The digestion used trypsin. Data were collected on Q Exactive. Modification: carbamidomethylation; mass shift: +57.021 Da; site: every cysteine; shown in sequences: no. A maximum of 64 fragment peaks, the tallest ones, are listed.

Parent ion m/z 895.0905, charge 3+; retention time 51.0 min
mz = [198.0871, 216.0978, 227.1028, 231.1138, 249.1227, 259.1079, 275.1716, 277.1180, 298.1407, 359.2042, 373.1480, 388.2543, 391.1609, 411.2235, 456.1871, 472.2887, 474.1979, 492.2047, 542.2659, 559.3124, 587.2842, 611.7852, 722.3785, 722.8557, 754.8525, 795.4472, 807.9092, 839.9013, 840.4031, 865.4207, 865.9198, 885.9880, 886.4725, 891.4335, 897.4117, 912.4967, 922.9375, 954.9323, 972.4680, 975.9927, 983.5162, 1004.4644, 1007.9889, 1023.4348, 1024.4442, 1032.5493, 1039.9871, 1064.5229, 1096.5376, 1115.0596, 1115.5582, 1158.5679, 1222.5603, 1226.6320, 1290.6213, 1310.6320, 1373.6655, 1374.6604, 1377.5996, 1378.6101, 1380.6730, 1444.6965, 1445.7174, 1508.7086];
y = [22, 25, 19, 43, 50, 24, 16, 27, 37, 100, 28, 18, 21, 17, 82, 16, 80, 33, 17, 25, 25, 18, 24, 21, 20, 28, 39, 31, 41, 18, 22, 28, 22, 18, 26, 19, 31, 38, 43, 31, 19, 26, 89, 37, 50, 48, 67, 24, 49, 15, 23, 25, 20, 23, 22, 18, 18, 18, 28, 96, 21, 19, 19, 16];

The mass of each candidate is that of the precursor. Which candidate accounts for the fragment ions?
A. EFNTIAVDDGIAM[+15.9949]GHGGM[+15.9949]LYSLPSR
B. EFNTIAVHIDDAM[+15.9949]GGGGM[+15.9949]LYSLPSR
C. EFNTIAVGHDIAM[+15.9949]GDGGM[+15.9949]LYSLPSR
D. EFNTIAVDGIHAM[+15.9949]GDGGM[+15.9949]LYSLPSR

It is A, EFNTIAVDDGIAM[+15.9949]GHGGM[+15.9949]LYSLPSR.

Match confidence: 0.99
Assignments: 249.12: a2 | 259.11: b2-18 | 277.12: b2 | 359.20: y3 | 373.15: b3-18 | 391.16: b3 | 472.29: y4 | 474.20: b4-18 | 492.20: b4 | 559.31: y5 | 587.28: b5-18 | 722.38: y6 | 722.86: y14-64(2+) | 754.85: y14(2+) | 807.91: y16-64(2+) | 839.90: y16(2+) | 840.40: y16(2+) isotope | 865.42: y17-64(2+) | 865.92: y17-64(2+) isotope | 897.41: y17(2+) | 922.94: y18-64(2+) | 954.93: y18(2+) | 972.47: y19-64(2+) | 1004.46: y19(2+) | 1007.99: y20-64(2+) | 1032.55: y10-64 | 1039.99: y20(2+) | 1096.54: y10 | 1226.63: y12-64 | 1290.62: y12 | 1373.67: y13-64 | 1374.66: y13-64 isotope | 1444.70: y14-64 | 1508.71: y14